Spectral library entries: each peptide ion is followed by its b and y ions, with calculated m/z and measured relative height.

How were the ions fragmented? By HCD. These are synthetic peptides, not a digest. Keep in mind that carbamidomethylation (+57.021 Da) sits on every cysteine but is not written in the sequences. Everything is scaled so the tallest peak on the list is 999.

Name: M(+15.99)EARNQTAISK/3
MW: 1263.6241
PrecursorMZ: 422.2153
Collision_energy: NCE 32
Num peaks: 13
147.113 476 y1
234.145 999 y2
277.085 50 b2
347.229 258 y3
373.666 35 b6++
418.266 270 y4
424.190 34 b7++
459.262 53 y8++
494.780 307 y9++
559.302 185 y10++
618.266 45 b5
746.325 29 b6
918.410 33 b8

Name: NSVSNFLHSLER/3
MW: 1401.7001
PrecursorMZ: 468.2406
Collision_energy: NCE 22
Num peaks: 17
175.119 30 y1
202.082 180 b2
301.151 83 b3
304.162 7 y2
321.172 33 y5++
377.714 38 y6++
388.183 11 b4
417.246 10 y3
504.278 42 y4
508.270 85 y8++
551.786 999 y9++
601.320 754 y10++
641.337 97 y5
644.836 236 y11++
754.421 20 y6
901.489 11 y7
1015.532 4 y8

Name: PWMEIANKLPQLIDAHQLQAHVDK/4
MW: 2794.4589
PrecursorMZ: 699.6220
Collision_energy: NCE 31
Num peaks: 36
147.113 95 y1
233.126 13 y6+++
262.140 65 y2
284.139 329 b2
361.208 55 y3
415.180 53 b3
469.756 14 y8++
498.267 45 y4
538.286 33 y9++
542.286 79 b9++
544.222 111 b4
569.304 45 y5
571.641 172 y15+++
573.804 144 y10++
609.336 18 y16+++
631.318 15 y11++
657.307 86 b5
697.363 55 y6
700.375 999 b18+++
728.344 77 b6
744.402 87 y13++
751.422 53 y20+++
794.436 73 y21+++
808.431 41 y14++
810.447 68 y7
825.440 36 b14++
838.116 192 y22+++
842.387 54 b7
856.958 559 y15++
900.143 78 y23+++
913.500 106 y16++
938.505 62 y8
970.482 72 b8
1083.566 51 b9
1146.601 37 y10
1261.628 33 y11

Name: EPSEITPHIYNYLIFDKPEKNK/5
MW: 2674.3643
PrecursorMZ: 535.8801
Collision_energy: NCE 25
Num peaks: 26
147.113 15 y1
261.156 35 y2
308.177 9 y5++
314.135 19 b3
335.850 19 y8+++
372.224 43 y6++
373.545 50 y9+++
389.251 12 y3
411.240 11 y10+++
429.738 48 y7++
503.272 510 y8++
559.814 999 y9++
615.346 82 y5
616.356 157 y10++
641.309 152 b11++
657.309 14 b6
673.695 17 y16+++
697.888 11 y11++
722.841 111 b12++
743.441 15 y6
779.383 18 b13++
836.441 26 y13++
858.468 36 y7
892.983 11 y14++
1005.536 11 y8
1281.611 10 b11

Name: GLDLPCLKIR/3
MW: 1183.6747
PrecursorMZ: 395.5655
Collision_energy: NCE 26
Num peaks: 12
171.113 98 b2
175.119 29 y1
286.140 44 b3
288.203 19 y2
345.210 32 y5++
393.736 999 y6++
416.298 36 y3
450.278 125 y7++
507.792 213 y8++
529.382 75 y4
689.413 87 y5
786.465 253 y6

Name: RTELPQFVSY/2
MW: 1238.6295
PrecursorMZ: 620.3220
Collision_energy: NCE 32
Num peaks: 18
182.081 397 y1
258.156 5 b2
269.113 627 y2
299.171 75 b5++
363.201 177 b6++
368.182 23 y3
387.199 104 b3
436.735 146 b7++
486.269 15 b8++
500.283 486 b4
515.250 6 y4
529.785 34 b9++
597.336 32 b5
725.394 999 b6
740.361 27 y6
872.462 745 b7
971.531 381 b8
1058.563 78 b9

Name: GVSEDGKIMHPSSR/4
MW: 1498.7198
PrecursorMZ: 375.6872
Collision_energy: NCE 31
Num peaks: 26
157.097 144 b2
175.119 140 y1
223.622 310 y4++
244.129 3 b3
262.151 54 y2
292.151 81 y5++
319.176 6 y8+++
338.183 26 y9+++
349.183 185 y3
357.671 27 y6++
376.526 44 y10+++
413.533 73 b12+++
419.540 16 y11+++
442.543 14 b13+++
446.236 999 y4
448.551 90 y12+++
478.261 47 y8++
506.771 173 y9++
564.285 234 y10++
583.295 256 y5
619.795 34 b12++
628.806 23 y11++
672.322 8 y12++
673.315 6 b7
714.335 295 y6
827.419 162 y7